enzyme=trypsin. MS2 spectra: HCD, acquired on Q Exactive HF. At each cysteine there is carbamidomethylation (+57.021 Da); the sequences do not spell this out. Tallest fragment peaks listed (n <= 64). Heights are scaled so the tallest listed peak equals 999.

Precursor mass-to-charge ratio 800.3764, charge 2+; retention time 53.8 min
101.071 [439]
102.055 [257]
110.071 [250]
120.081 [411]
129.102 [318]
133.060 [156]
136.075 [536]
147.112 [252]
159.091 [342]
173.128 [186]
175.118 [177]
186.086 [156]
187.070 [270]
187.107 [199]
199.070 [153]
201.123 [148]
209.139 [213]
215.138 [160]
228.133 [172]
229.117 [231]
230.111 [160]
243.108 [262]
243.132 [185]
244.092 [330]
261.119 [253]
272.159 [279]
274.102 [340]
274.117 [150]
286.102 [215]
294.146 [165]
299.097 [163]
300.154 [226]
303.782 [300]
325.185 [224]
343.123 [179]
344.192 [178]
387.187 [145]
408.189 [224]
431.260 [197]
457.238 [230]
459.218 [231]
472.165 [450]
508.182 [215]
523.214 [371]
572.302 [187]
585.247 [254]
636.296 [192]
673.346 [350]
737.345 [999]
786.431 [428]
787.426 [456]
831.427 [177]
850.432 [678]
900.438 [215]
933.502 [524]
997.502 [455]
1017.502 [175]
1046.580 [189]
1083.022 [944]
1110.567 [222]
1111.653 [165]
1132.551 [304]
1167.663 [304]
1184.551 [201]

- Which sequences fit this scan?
  ESSGELFITLDNM[+15.9949]K, 0.99

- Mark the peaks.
  147.112 -> y1; 294.146 -> y2; 408.189 -> y3; 523.214 -> y4; 636.296 -> y5; 737.345 -> y6; 850.432 -> y7; 997.502 -> y8; 1110.567 -> y9; 129.102 -> y1-H2O; 344.192 -> y3-CH4SO; 459.218 -> y4-CH4SO; 572.302 -> y5-CH4SO; 673.346 -> y6-CH4SO; 786.431 -> y7-CH4SO; 933.502 -> y8-CH4SO; 1046.580 -> y9-CH4SO; 199.070 -> b2-H2O; 286.102 -> b3-H2O; 343.123 -> b4-H2O; 472.165 -> b5-H2O; 585.247 -> b6-H2O; 102.055 -> a1; 274.102 -> int SGE; 300.154 -> int GEL; 387.187 -> int SGEL; 120.081 -> F immonium